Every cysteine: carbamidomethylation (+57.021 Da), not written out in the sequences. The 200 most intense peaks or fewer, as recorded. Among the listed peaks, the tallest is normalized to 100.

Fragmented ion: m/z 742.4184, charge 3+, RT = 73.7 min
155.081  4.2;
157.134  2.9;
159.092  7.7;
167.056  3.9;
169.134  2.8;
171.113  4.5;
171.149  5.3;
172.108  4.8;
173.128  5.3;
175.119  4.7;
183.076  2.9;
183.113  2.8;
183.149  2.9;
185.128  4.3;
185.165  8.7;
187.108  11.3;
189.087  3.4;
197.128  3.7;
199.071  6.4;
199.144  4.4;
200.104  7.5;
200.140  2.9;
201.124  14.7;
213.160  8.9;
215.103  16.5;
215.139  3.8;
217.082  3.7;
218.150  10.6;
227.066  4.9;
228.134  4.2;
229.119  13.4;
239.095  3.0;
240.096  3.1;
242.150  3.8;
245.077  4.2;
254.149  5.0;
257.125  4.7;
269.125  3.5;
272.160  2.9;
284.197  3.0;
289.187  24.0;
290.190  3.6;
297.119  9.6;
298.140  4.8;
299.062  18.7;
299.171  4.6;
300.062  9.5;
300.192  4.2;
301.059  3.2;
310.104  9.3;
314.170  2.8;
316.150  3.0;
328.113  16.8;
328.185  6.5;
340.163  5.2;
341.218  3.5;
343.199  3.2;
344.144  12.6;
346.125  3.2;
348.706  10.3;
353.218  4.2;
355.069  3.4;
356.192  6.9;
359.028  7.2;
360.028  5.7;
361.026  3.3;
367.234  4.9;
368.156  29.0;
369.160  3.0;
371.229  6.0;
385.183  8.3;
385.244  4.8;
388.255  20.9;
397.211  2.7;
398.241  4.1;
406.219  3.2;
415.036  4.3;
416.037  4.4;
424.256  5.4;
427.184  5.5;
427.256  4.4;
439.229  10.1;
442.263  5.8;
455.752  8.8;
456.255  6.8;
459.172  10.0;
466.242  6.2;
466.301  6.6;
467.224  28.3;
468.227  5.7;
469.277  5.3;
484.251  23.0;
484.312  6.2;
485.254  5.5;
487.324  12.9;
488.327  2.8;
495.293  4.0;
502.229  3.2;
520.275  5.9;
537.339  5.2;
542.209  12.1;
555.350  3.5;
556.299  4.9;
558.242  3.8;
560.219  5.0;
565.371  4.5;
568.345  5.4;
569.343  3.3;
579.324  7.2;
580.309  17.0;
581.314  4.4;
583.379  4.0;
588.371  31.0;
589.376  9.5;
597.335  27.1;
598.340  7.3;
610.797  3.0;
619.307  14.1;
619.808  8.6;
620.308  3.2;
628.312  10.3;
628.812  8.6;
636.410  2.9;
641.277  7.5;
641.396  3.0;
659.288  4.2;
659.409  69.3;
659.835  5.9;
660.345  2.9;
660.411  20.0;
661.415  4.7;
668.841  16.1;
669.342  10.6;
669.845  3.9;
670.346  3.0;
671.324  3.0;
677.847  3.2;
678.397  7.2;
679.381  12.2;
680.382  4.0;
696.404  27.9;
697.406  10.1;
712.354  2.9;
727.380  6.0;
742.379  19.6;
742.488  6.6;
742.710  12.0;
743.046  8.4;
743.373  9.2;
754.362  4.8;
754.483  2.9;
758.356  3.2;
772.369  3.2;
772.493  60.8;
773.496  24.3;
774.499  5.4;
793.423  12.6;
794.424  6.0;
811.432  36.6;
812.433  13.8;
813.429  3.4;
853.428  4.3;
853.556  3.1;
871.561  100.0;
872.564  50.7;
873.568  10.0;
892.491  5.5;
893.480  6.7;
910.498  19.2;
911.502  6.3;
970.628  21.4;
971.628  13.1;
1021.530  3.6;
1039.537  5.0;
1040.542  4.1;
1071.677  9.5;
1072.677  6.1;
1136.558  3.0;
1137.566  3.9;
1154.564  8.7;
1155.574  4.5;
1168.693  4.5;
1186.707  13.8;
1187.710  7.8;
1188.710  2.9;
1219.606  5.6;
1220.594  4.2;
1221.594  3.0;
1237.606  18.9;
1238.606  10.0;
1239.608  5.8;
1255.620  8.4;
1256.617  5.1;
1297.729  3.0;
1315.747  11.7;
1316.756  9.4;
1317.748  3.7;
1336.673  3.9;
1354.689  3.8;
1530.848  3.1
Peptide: QAGGAVLVDVEDTVVLATVVAAK, probability 99%
PTMs: none
Chemical formula: C98H169N25O33
Calculated monoisotopic mass: 2224.2315 Da
Error: +0.9 ppm
Intensity explained: 72%
Bonds covered: 19 of 22
From protein: Polyribonucleotide nucleotidyltransferase (pnp, Q0KCT4)
Location: 28-50
Precursor neutral mass: 2224.233 Da
Marked peaks:
218.150	y2
289.187	y3
388.255	y4
487.324	y5
588.371	y6
659.409	y7
772.493	y8
871.561	y9
970.628	y10
1071.677	y11
1186.707	y12
1315.747	y13
200.104	b2
257.125	b3
385.183	b5
484.251	b6
597.335	b7
696.404	b8
811.432	b9
910.498	b10
1039.537	b11
1154.564	b12
1255.620	b13
1354.689	b14
200.140	y2-H2O
201.124	y2-NH3
272.160	y3-NH3
371.229	y4-NH3
641.396	y7-H2O
754.483	y8-H2O
853.556	y9-H2O
1168.693	y12-H2O
1297.729	y13-H2O
183.076	b2-NH3
240.096	b3-NH3
297.119	b4-NH3
368.156	b5-NH3
466.242	b6-H2O
467.224	b6-NH3
579.324	b7-H2O
580.309	b7-NH3
678.397	b8-H2O
679.381	b8-NH3
793.423	b9-H2O
892.491	b10-H2O
893.480	b10-NH3
1021.530	b11-H2O
1136.558	b12-H2O
1237.606	b13-H2O
1336.673	b14-H2O
172.108	a2
456.255	a6
569.343	a7
157.134	int(LA-CO)
171.113	int(AV)
171.149	int(VV-CO)
185.128	int(LA)
185.165	int(VL-CO)
187.108	int(VD-CO)
189.087	int(DT-CO)
199.071	int(DT-H2O)
199.144	int(VV)
213.160	int(VL)
215.103	int(VD)
217.082	int(DT)
227.066	int(ED-H2O)
228.134	int(GAV)
229.119	int(VE)
242.150	int(VAA)
245.077	int(ED)
284.197	int(AVL)
298.140	int(DTV-H2O)
300.192	int(TVV)
314.170	int(VDV)
316.150	int(DTV)
328.113	int(EDT-H2O)
328.185	int(LVD)
341.218	int(GAVL)
344.144	int(DVE)
346.125	int(EDT)
385.244	int(VLAT)
427.256	int(VLVD)
459.172	int(DVED)
290.190	y3 isotope
369.160	b5-NH3 isotope
468.227	b6-NH3 isotope
485.254	b6 isotope
488.327	y5 isotope
581.314	b7-NH3 isotope
589.376	y6 isotope
598.340	b7 isotope
660.411	y7 isotope
661.415	y7 2nd isotope
680.382	b8-NH3 isotope
697.406	b8 isotope
773.496	y8 isotope
774.499	y8 2nd isotope
794.424	b9-H2O isotope
812.433	b9 isotope
813.429	b9 2nd isotope
872.564	y9 isotope
873.568	y9 2nd isotope
911.502	b10 isotope
971.628	y10 isotope
1040.542	b11 isotope
1072.677	y11 isotope
1137.566	b12-H2O isotope
1155.574	b12 isotope
1187.710	y12 isotope
1188.710	y12 2nd isotope
1238.606	b13-H2O isotope
1239.608	b13-H2O 2nd isotope
1256.617	b13 isotope
1316.756	y13 isotope
1317.748	y13 2nd isotope

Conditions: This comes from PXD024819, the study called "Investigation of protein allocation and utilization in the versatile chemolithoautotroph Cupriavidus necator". Species of origin: Cupriavidus necator H16. Sample details: strain: H16 (DSM 428); genome: GCA_000009285.2; material: whole cells; setting: chemostat steady state; medium: minimal medium, ammonium limitation (fructose carbon source); dilution rate: 0.25 per hour. The proteins had been digested by trypsin. Instrument = Q Exactive HF; fragmentation = HCD.